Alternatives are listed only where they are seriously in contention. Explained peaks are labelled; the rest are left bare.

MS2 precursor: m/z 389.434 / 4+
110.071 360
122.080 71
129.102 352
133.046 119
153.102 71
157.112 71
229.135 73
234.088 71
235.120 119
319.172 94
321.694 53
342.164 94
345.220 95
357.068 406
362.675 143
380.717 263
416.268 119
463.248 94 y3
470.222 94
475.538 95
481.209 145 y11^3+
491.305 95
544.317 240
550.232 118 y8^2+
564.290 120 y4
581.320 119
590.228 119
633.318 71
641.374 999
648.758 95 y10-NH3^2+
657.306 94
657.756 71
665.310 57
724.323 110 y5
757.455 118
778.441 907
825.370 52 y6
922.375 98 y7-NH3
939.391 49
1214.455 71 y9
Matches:
#1 IKVDC(+57.02)NTC(+57.02)TC(+57.02)KR (very likely, 90%)
Modifications: carbamidomethylation on C5, carbamidomethylation on C8 and carbamidomethylation on C10
Calculated monoisotopic mass: 1553.7113 Da
Intensity explained: 14%
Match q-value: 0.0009
Source protein: Mucin-2 (MUC2, Q02817)
Protein's organism: Homo sapiens
Measured neutral mass: 1553.707 Da
Order not shown by the fragments: K2-V3, C5-N6, C10-R12

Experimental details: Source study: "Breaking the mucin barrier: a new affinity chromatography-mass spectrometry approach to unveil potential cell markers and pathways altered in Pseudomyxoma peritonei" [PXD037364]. Species in the dataset: Homo sapiens and Trypanosoma cruzi cruzi. Mucin homogenised, Con A then albumin/IgG depletion columns, acetone precipitation, EasyPep trypsin digestion; nanoLC on TripleTOF 6600+, pooled DDA runs for spectral library, samples by SWATH DIA. The proteins underwent trypsin digestion. The spectra were recorded on TripleTOF 6600.